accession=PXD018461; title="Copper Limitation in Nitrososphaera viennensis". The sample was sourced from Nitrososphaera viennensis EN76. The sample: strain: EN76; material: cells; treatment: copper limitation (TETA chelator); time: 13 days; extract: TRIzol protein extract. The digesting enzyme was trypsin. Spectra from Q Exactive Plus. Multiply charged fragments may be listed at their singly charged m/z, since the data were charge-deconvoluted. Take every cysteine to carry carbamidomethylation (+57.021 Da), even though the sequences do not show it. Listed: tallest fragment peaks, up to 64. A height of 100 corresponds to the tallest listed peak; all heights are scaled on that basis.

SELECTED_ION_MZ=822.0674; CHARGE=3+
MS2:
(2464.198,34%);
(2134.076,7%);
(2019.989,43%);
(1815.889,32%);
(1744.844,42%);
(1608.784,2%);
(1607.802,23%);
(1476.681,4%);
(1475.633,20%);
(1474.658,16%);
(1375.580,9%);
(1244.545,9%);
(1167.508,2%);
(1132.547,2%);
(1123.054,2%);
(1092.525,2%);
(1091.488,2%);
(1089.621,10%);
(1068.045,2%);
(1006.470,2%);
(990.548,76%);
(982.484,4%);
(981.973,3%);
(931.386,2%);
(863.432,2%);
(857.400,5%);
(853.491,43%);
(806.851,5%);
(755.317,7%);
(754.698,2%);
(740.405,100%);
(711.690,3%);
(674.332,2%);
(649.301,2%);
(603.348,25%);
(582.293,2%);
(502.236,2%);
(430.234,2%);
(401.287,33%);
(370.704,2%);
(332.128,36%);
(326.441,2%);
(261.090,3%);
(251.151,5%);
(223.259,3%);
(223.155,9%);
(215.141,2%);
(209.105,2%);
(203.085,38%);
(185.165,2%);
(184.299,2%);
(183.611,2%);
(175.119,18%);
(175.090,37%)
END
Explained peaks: y1 +R 175.12, y3 +IL 401.29, y5 +SD 603.35, y6 +H 740.41, y6 2+ 370.70, y7 +I 853.49, y8 +H 990.55, y9 +V 1089.62, y14 1607.80, y15 +H 1744.84, y16 +A 1815.89, y17 2+ +F 981.97, y18 +G 2019.99, y19 3+ +L 711.69, b2 +AM 203.09, b3 +E 332.13, b5 +LG 502.24, b6 +F 649.30, b8 +AH 857.40, b12 1244.55, b13 +M 1375.58, b14 +V 1474.66, y20-NH3 2+ 1123.05, a2 175.09, precursor 2464.20, internal-AH 209.11, internal-HI-CO 223.16, internal-HI 251.15, internal-ME 261.09
Match: AMELGFAHGDTNMVHIHSDILR
Assignment confidence: 0.99
Runners-up: none found
Modified residues: none
Molecular formula: C106H166N32O32S2
Calculated monoisotopic mass: 2463.1787 Da
Matched intensity: 89%
Bond coverage: 15 of 21
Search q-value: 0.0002
Source protein: Putative glyceraldehyde-3-phosphate dehydrogenase, phosphorylating (gap, A0A060HNE8)
Position in protein: 298-319
Protein's organism: Nitrososphaera viennensis